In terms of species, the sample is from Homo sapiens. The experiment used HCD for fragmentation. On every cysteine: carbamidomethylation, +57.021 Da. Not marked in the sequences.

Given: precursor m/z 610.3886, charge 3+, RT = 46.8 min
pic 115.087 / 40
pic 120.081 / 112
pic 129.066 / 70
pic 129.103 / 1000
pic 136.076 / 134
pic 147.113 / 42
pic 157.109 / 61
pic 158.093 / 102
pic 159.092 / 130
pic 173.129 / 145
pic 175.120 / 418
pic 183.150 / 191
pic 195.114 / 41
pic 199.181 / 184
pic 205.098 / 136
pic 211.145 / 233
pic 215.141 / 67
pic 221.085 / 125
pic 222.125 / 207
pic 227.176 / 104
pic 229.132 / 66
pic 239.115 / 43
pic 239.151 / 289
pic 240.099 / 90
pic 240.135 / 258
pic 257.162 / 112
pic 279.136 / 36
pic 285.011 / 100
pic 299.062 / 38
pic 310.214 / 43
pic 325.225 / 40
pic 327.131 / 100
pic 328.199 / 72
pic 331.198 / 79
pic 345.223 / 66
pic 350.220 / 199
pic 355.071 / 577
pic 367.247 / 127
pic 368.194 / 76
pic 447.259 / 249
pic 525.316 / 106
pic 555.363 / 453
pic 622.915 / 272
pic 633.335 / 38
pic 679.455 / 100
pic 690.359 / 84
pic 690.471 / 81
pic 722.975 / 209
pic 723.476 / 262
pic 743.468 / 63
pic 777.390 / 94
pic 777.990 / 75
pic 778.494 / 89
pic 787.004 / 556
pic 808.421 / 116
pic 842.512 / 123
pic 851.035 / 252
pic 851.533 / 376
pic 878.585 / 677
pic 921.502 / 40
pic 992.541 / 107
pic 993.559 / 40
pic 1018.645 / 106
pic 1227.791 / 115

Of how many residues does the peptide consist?
A total of 16 residues.

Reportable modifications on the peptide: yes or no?
Negative.

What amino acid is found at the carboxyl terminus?
Residue: arginine (R).

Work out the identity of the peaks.
m/z 175.120: y1 +R
m/z 345.223: y3 +VA
m/z 555.363: y5 +PL
m/z 878.585: y8 +PII
m/z 622.915: y11 2+ +PLR
m/z 679.455: y12 2+ +L
m/z 722.975: y13 2+ +S
m/z 787.004: y14 2+ +Q
m/z 851.035: y15 2+ +Q
m/z 257.162: b2 +KQ
m/z 157.109: y1-H2O
m/z 158.093: y1-NH3
m/z 229.132: y2-NH3
m/z 328.199: y3-NH3
m/z 1227.791: y11-NH3
m/z 778.494: y14-NH3 2+
m/z 842.512: y15-NH3 2+
m/z 239.151: b2-H2O
m/z 240.135: b2-NH3
m/z 120.081: b2-H2O 2+
m/z 368.194: b3-NH3
m/z 183.150: internal LP-CO
m/z 199.181: internal II-CO
m/z 211.145: internal LP
m/z 227.176: internal II
m/z 310.214: internal PLV
m/z 367.247: internal PLR
m/z 690.471: internal PLRPII
m/z 723.476: y13 2+ isotope
m/z 851.533: y15 2+ isotope

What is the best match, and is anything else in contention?
KQQSLPLRPIIPLVAR, probability 99%

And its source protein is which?
TBC1 domain family member 22B (TBC1D22B, Q9NU19), residues 151 to 166.

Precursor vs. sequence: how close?
A theoretical m/z of 610.3876 puts the error at +1.6 ppm.

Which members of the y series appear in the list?
y1, y3, y5, y8, y11, y12, y13, y14 and y15.

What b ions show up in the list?
b2.